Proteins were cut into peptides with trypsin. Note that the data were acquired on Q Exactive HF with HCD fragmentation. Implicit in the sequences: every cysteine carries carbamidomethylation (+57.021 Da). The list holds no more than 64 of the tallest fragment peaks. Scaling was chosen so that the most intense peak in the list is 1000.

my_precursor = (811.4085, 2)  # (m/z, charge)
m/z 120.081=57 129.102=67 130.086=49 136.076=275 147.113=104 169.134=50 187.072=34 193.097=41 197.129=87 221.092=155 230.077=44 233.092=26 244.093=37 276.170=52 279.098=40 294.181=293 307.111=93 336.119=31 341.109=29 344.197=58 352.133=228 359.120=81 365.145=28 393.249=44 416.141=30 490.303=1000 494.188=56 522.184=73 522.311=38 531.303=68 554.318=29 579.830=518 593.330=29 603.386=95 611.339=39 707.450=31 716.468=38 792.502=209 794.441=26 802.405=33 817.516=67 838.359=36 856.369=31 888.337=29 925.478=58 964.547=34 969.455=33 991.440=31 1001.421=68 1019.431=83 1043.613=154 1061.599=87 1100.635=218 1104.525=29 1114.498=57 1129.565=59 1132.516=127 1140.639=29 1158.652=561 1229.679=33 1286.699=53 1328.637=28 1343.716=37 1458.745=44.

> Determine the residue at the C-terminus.
Lysine [K].

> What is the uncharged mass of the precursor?
Evaluating 2 × (m/z − 1.00728) gives 1620.802 Da.

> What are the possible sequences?
YN[Deamidated]GGEGPETLIPVFK
Match probability: 99%
Next best: none close

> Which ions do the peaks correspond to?
  147.113 y1
  294.181 y2
  393.249 y3
  490.303 y4
  603.386 y5
  716.468 y6
  817.516 y7
  1043.613 y9
  522.311 y9²⁺
  1100.635 y10
  1229.679 y11
  1286.699 y12
  1343.716 y13
  1458.745 y14
  279.098 b2
  336.119 b3
  522.184 b5
  1019.431 b10
  1132.516 b11
  1328.637 b13
  129.102 y1-H2O
  130.086 y1-NH3
  276.170 y2-H2O
  888.337 b9-H2O
  1001.421 b10-H2O
  1114.498 b11-H2O
  494.188 a5
  991.440 a10
  1104.525 a11
  802.405 precursor-H2O²⁺
  169.134 internal-PV-CO
  187.072 internal-GE
  197.129 internal-PV
  230.077 internal-N[Deamidated]GG
  244.093 internal-GGE
  344.197 internal-PVF
  359.120 internal-N[Deamidated]GGE
  554.318 internal-PETLI
  120.081 imm(F)
  136.076 imm(Y)

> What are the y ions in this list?
y1, y2, y3, y4, y5, y6, y7, y9, y10, y11, y12, y13 and y14.

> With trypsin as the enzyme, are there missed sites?
It has none.

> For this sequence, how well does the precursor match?
The deviation from the calculated m/z of 811.4090 is -0.7 ppm.

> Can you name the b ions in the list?
b2, b3, b5, b10, b11 and b13.